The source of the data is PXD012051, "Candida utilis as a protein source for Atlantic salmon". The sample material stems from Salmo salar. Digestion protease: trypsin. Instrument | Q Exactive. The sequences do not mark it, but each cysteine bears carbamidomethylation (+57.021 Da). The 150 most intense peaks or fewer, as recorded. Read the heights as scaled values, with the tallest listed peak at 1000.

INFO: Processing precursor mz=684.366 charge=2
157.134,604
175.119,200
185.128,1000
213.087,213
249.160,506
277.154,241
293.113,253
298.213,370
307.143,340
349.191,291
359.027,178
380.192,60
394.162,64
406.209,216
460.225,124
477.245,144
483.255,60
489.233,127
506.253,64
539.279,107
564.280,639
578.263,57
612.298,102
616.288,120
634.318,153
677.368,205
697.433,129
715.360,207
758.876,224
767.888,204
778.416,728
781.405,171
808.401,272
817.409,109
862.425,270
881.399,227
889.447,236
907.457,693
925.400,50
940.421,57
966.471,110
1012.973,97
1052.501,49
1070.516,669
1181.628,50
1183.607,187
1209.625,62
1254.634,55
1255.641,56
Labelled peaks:
349.191  y3+
477.245  y4+
564.280  y5+
677.368  y6+
778.416  y7+
907.457  y8+
1070.516  y9+
1183.607  y10+
1254.634  y11+
185.128  b2+
298.213  b3+
460.225  y4-NH3+
889.447  y8-H2O+
1052.501  y9-H2O+
157.134  a2+
249.160  LY-CO internal
277.154  LY internal
293.113  YE internal
394.162  YET internal
1255.641  y11+ iso1
Candidates:
* LALYETISQAMK	0.99
PTMs: none
Elemental formula: C61H102N14O19S
Explained intensity: 63%
Bond coverage: 9 of 11